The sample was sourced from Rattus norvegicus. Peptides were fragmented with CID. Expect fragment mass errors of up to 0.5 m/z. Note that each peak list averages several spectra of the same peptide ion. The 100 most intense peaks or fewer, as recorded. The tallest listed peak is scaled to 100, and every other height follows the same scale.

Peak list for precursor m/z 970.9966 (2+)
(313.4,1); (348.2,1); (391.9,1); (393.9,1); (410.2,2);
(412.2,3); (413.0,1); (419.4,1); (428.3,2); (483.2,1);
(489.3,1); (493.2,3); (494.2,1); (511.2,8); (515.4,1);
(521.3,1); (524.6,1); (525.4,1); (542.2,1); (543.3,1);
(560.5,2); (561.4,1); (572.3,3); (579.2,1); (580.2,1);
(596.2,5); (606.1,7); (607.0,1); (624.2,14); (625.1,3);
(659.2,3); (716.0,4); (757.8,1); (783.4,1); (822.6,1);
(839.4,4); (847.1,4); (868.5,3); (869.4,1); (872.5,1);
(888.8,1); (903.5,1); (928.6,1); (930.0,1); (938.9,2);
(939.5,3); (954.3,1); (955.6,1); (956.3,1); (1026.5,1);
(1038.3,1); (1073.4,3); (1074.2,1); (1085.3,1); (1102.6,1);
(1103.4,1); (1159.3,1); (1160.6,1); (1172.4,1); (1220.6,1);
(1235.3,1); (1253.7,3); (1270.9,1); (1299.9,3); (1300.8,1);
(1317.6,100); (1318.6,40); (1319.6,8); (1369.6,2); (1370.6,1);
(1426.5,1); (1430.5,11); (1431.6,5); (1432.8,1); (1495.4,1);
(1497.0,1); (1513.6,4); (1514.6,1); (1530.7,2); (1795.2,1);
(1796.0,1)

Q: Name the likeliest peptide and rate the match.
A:
1. TM(+15.99)YVIPFSM(+15.99)GPLGSPLAK [confident, 99%]

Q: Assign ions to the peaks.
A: 412.2 b3, 428.3 y4, 493.2 b4-H2O, 494.2 b4-H2O isotope, 511.2 b4, 572.3 y6, 596.2 a5, 606.1 b5-H2O, 607.0 b5-H2O isotope, 624.2 b5, 625.1 b5 isotope, 659.2 y13^2, 716.0 y14^2, 839.4 y9, 847.1 y16^2, 868.5 b7, 869.4 b7 isotope, 1073.4 y11, 1317.6 y13, 1318.6 y13 isotope, 1369.6 b12, 1370.6 b12 isotope, 1430.5 y14, 1431.6 y14 isotope, 1513.6 b14, 1514.6 b14 isotope